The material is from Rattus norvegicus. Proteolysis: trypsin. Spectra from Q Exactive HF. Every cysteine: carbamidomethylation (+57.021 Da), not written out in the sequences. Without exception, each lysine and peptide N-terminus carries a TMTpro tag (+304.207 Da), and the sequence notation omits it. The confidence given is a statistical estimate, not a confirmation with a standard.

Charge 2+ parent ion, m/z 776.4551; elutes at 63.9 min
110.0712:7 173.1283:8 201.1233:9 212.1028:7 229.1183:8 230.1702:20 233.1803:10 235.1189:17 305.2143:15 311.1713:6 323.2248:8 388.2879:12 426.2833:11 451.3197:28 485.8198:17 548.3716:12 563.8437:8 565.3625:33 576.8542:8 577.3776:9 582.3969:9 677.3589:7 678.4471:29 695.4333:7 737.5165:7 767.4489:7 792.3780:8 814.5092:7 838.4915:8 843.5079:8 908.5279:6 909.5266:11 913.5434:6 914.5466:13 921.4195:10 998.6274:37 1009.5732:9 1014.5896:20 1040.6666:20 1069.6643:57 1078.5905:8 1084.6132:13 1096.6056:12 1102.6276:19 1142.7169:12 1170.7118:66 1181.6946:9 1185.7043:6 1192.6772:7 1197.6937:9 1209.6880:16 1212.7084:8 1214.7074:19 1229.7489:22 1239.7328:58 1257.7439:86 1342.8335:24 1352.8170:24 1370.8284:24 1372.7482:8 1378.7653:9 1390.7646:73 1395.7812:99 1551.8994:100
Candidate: KNFATSLY (strong)
Chemical formula: C60[13C]14H116N12[15N]4O19; Monoisotopic mass: 1550.8954 Da; Precursor error: +0.2 ppm; Intensity explained: 43%; Backbone bonds with an ion: 6 of 7; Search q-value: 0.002; From protein: Annexin A5 (Anxa5, P14668); Species: Rattus norvegicus; Neutral mass: 1550.896 Da; Specificity: one end was not made by the enzyme; Residues the ladder does not order: N2-F3
Fragment matches: 305.2143 is intact tag; 576.8542 is b5-H2O²⁺; 737.5165 is b1; 767.4489 is prec-H2O²⁺; 998.6274 is b3; 1069.6643 is b4; 1142.7169 is a5; 1170.7118 is b5; 1229.7489 is a6; 1239.7328 is b6-H2O; 1257.7439 is b6; 1342.8335 is a7; 1352.8170 is b7-H2O; 1370.8284 is b7; 1551.8994 is prec